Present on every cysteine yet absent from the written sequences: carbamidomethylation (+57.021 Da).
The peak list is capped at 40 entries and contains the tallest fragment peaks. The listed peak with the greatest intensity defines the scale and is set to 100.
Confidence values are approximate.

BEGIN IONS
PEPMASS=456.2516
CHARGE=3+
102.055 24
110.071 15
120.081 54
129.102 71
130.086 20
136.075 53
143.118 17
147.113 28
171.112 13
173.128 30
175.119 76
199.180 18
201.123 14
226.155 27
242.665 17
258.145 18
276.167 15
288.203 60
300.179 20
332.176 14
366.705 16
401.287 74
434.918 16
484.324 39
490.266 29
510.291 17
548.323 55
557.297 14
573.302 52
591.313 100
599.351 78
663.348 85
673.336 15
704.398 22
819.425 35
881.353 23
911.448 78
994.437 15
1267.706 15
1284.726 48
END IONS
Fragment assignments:
175.119 → y1 +R
288.203 → y2 +I
401.287 → y3 +L
548.323 → y4 +M[Oxidation]
663.348 → y5 +D
332.176 → y5++
226.155 → b2 +KP
490.266 → b4 +TY
591.313 → b5 +T
704.398 → b6 +L
819.425 → b7 +D
484.324 → y4-CH4SO
599.351 → y5-CH4SO
300.179 → y5-CH4SO++
573.302 → b5-H2O
434.918 → p-CH4SO+++
136.075 → imm(Y)
Peptide: KPTYTLDM[Oxidation]LIR
Probability: 99%
Could also be: none in contention
Modifications: oxidation on M8
Chemical formula: C61H103N15O18S
Mass error: +0.3 ppm
Explained intensity: 59%
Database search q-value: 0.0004
Observed mass: 1365.733 Da
Order taken from the database: K1-P2, T3-Y4

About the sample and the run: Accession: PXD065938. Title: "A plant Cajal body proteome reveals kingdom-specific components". In terms of species, the sample is from Nicotiana benthamiana. Sample details: material: leaf nuclear fractions and isolated Cajal bodies; extract: fluorescence-activated sorted nuclei and particles, crosslink reversed; method: label-free, Orbitrap Exploris 480, top20 HCD; pooled peak list. Protease: trypsin. Peaks come from MaxQuant's processed lists, in which most multiply charged fragments are given as 1+.